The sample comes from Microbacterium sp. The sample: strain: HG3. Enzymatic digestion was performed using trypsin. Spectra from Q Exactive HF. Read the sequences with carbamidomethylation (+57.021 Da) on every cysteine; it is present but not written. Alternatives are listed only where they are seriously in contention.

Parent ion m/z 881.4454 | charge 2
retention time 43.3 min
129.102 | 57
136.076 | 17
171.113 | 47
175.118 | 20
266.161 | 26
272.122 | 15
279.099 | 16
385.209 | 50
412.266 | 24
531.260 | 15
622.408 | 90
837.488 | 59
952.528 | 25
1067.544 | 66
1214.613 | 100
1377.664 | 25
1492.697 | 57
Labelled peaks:
y3 +HKK	412.266
y5 +PL	622.408
y7 +SQ	837.488
y8 +D	952.528
y9 +D	1067.544
y10 +F	1214.613
y11 +Y	1377.664
y12 +D	1492.697
b2 +LG	171.113
b4 +VD	385.209
y1-H2O	129.102
HK internal	266.161
GVD internal	272.122
DY internal	279.099
Y immonium	136.076
Top hit: LGVDYFDDSQPLHKK (prob. 99%)
Modified residues: none
Chemical formula: C80H120N20O25
Backbone bonds with an ion: 9 of 14
Observed mass: 1760.876 Da
Order taken from the database: L1-G2, S9-Q10, P11-L12, H13-K15